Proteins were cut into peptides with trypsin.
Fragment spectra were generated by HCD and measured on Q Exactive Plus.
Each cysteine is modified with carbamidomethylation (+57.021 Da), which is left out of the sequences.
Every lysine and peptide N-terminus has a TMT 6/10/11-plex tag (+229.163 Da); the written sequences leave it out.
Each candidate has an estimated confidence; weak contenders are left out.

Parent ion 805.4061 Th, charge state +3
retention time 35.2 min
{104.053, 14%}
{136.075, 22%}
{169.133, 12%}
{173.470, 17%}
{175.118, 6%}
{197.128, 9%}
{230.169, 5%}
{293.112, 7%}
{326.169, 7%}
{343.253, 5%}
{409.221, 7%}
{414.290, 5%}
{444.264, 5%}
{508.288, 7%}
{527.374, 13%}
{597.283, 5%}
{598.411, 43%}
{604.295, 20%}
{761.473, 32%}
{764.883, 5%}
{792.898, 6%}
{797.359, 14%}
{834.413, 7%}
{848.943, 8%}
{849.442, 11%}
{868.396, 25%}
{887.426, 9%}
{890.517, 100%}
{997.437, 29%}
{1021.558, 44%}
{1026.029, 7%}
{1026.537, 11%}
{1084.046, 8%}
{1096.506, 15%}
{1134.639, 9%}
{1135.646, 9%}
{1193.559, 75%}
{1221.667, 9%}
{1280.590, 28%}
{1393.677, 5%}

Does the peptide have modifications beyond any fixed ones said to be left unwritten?
The answer is no.

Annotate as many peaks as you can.
immonium M = 104.053 | immonium Y = 136.075 | internal PV-28 = 169.133 | y1 = 175.118 | internal PV = 197.128 | whole tag = 230.169 | internal YE = 293.112 | internal PVE = 326.169 | b1 = 343.253 | y3 = 409.221 | b2 = 414.290 | y4 = 508.288 | b3 = 527.374 | y10^2+ = 597.283 | b4 = 598.411 | b5 = 761.473 | y6 = 797.359 | y7 = 868.396 | b6 = 890.517 | y8 = 997.437 | b7 = 1021.558 | y9 = 1096.506 | b8 = 1134.639 | b8 isotope = 1135.646 | y10 = 1193.559 | b9 = 1221.667 | y11 = 1280.590 | y12 = 1393.677

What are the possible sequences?
1. IALAYEMLSPVEACEVFSR (90%)

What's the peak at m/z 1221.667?
That's b9 at m/z 1221.667, in other words the first 9 residues (IALAYEMLS), charge 1+.

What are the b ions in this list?
b1, b2, b3, b4, b5, b6, b7, b8 and b9.

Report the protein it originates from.
NmrA-like domain-containing protein (CTHT_0062230, G0SE31, Chaetomium thermophilum), residues 259 to 277.